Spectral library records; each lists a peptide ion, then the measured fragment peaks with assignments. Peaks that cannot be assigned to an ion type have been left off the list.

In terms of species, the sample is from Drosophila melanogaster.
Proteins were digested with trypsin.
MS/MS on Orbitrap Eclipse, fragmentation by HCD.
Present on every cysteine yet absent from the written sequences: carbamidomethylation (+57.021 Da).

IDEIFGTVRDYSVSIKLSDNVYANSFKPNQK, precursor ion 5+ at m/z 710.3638
<pre>
486.267 (100.00) (y4)
229.118 (99.29) (b2)
358.161 (92.09) (b3)
201.123 (85.08) (a2)
962.503 (60.44) (y8)
1033.539 (54.47) (y9)
1196.601 (49.25) (y10)
862.932 (48.48) (y15++)
926.981 (39.43) (y16++)
848.460 (38.16) (y7)
761.428 (37.52) (y6)
806.390 (32.02) (y14++)
1582.772 (30.07) (b14)
614.360 (27.40) (y5)
945.476 (27.33) (y8-NH3)
481.757 (24.09) (y8++)
1026.530 (21.82) (y27+++)
983.524 (21.66) (y17++)
258.145 (21.17) (y2-NH3)
705.362 (21.13) (y12++)
</pre>
Match confidence: very strong, 99%

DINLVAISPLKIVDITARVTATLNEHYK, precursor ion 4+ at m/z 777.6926
<pre>
201.123 (100.00) (a2)
885.174 (64.26) (y24+++ isotope)
343.161 (56.98) (b3)
851.815 (40.31) (y23+++)
229.118 (36.94) (b2)
884.839 (32.42) (y24+++)
456.245 (24.90) (b4)
973.029 (20.12) (y17++ isotope)
1141.642 (19.46) (y20++)
761.434 (19.09) (y20+++)
808.945 (18.69) (y14++)
327.202 (17.85) (int NLV)
960.544 (16.83) (y26+++)
975.493 (16.44) (y8)
1185.159 (16.41) (y21++)
866.450 (16.36) (y15++)
915.990 (15.00) (y16++)
972.527 (12.99) (y17++)
790.445 (12.94) (y21+++)
428.251 (10.08) (a4)
310.176 (8.94) (y2)
398.239 (7.89) (int NLVA)
904.453 (7.20) (y7)
1241.701 (6.54) (y22++)
357.176 (6.40) (int LNE)
447.235 (6.39) (y3)
555.312 (5.91) (b5)
426.270 (5.90) (int SPLK)
328.187 (5.76) (int IVD)
828.140 (5.55) (y22+++)
</pre>
Match confidence: very strong, 99%

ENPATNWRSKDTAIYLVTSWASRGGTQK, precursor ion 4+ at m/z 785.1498
<pre>
724.628 (100.00) (y26++++ isotope)
1178.589 (99.12) (y11)
965.499 (92.97) (y26+++)
777.406 (88.29) (y14++)
724.878 (86.68) (y26++++ 2nd isotope)
226.082 (81.92) (b2-H2O)
724.377 (67.53) (y26++++)
780.895 (67.13) (p-NH3++++)
781.145 (64.20) (p-NH3++++ isotope)
909.474 (55.71) (y24+++)
244.092 (53.40) (b2)
695.874 (52.20) (y13++)
990.510 (50.40) (y9)
1077.542 (42.61) (y10)
1277.651 (38.21) (y12)
589.798 (37.88) (y11++)
639.332 (35.74) (y12++)
933.149 (35.23) (y25+++)
159.091 (35.19) (imm. W)
216.098 (34.35) (a2)
804.427 (34.11) (y8)
733.393 (32.65) (y7)
780.644 (32.03) (p-H2O++++)
919.989 (26.67) (y17++)
869.462 (25.93) (y16++)
249.159 (25.62) (int IY-CO)
833.949 (25.11) (y15++)
169.097 (24.30) (int PA)
876.121 (24.08) (y23+++ isotope)
394.172 (20.88) (b4-H2O)
173.129 (19.55) (int VT-CO)
865.411 (18.85) (b15-H2O++)
401.202 (18.18) (int DTAI)
227.066 (17.30) (b2-NH3)
323.133 (16.98) (b3-H2O)
977.501 (16.01) (y18++)
277.155 (15.44) (int IY)
230.113 (14.40) (int TQ)
875.783 (13.30) (y23+++)
201.123 (13.17) (int VT)
1553.802 (12.52) (y14)
258.145 (11.38) (y2-NH3)
270.146 (11.17) (int PAT)
341.145 (11.08) (b3)
384.190 (10.75) (int NPAT)
</pre>
Match confidence: very strong, 99%

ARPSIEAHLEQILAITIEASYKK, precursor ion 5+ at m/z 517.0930
<pre>
616.821 (100.00) (b11++)
939.512 (54.15) (y8)
552.793 (47.09) (b10++)
507.295 (37.45) (y4-H2O)
673.363 (30.32) (b12++)
470.260 (22.07) (y8++)
562.318 (21.52) (y10++)
838.466 (19.98) (y7)
431.730 (19.57) (b8++)
596.340 (16.83) (y5)
488.271 (15.10) (b9++)
526.801 (14.77) (y9++)
862.448 (9.99) (b8)
286.176 (9.80) (int AIT)
268.166 (7.90) (int AIT-H2O)
525.303 (7.82) (y4)
618.864 (6.37) (y11++)
</pre>
Match confidence: very strong, 99%

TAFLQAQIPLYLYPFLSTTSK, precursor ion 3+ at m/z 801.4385
<pre>
880.476 (100.00) (y8)
873.481 (38.04) (b8)
1043.539 (31.42) (y9)
760.398 (15.05) (b7)
440.742 (14.84) (y8++)
783.423 (13.35) (y7)
523.273 (12.79) (y5)
1083.617 (12.74) (b10)
1156.623 (12.73) (y10)
374.208 (11.96) (int PLY)
636.356 (11.22) (y6)
211.144 (10.57) (int IP)
320.161 (9.24) (b3)
245.129 (9.03) (int PF)
1246.679 (8.99) (b11)
1529.820 (8.15) (y13)
183.149 (7.13) (int IP-CO)
1319.685 (6.92) (y11)
855.470 (6.37) (b8-H2O)
632.341 (6.09) (b6)
217.133 (5.72) (int PF-CO)
249.160 (5.45) (int LY-CO)
561.303 (5.43) (b5)
487.291 (5.38) (int IPLY)
436.240 (5.09) (y4)
862.466 (4.51) (y8-H2O)
433.245 (4.36) (b4)
358.213 (4.34) (int PFL)
970.534 (4.32) (b9)
743.376 (4.21) (b7-NH3)
173.092 (4.14) (b2)
277.155 (4.13) (int LY)
328.162 (3.55) (int QAQ)
614.329 (3.35) (b6-H2O)
261.160 (3.11) (int FL)
200.103 (3.02) (int QA)
415.234 (2.84) (b4-H2O)
335.193 (2.82) (y3)
1025.528 (2.80) (y9-H2O)
742.389 (2.74) (b7-H2O)
242.150 (2.74) (int LQ)
522.275 (2.73) (y9++)
1432.769 (2.52) (y12)
234.145 (2.50) (y2)
845.482 (2.42) (a8)
389.218 (2.15) (int FLQ)
313.188 (2.13) (int LQA)
445.245 (2.06) (int PFLS)
1359.765 (2.06) (b12)
233.165 (2.04) (int FL-CO)
405.251 (1.97) (a4)
650.357 (1.94) (int PLYLY)
765.412 (1.93) (y13++)
460.257 (1.86) (int AFLQ)
505.262 (1.83) (y5-H2O)
521.275 (1.82) (int LYPF)
543.293 (1.81) (b5-H2O)
1228.669 (1.66) (b11-H2O)
</pre>
Match confidence: very strong, 99%

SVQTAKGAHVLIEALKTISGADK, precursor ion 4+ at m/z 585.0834
<pre>
159.113 (100.00) (a2)
691.362 (56.64) (y7)
477.231 (29.49) (y5)
819.455 (28.39) (y8)
675.055 (25.10) (y20+++)
187.108 (20.72) (b2)
717.743 (20.59) (y21+++)
440.735 (20.09) (b9++)
1132.618 (18.63) (y11)
590.314 (16.72) (y6)
679.897 (15.86) (y13++)
546.812 (15.60) (b11++)
861.992 (14.86) (y17++)
623.356 (14.17) (y12++)
1003.575 (13.88) (y10)
490.270 (13.54) (b10++)
199.181 (13.29) (int LI-CO)
173.129 (12.74) (int IS-CO)
641.372 (12.34) (y19+++)
673.352 (12.27) (y7-H2O)
932.538 (12.23) (y9)
703.392 (12.20) (b14++)
667.874 (11.03) (b13++)
729.432 (10.82) (y14++)
201.124 (10.75) (int IS)
187.144 (10.71) (int TI-CO)
262.140 (10.49) (y2)
173.092 (9.64) (int TA)
1245.703 (9.33) (y12)
566.814 (9.20) (y11++)
880.461 (8.79) (b9)
315.167 (8.60) (b3)
390.200 (8.54) (y4)
230.114 (8.26) (y5-H2O++)
1358.789 (8.09) (y13)
618.029 (7.96) (y18+++ isotope)
410.232 (7.67) (y8++)
243.134 (7.51) (int IE)
228.134 (7.28) (int VQ)
743.409 (7.28) (b8)
502.294 (6.93) (y10++)
580.830 (6.79) (p-NH3++++)
213.160 (6.65) (int VL)
242.186 (6.54) (int LK)
185.165 (6.45) (int VL-CO)
215.139 (6.37) (int TI)
580.581 (6.21) (p-H2O++++)
797.959 (5.91) (y15++)
200.140 (5.89) (int AK)
1092.615 (5.78) (b11)
227.175 (5.53) (int LI)
926.038 (5.26) (y18++)
617.694 (5.16) (y18+++)
</pre>
Match confidence: very strong, 99%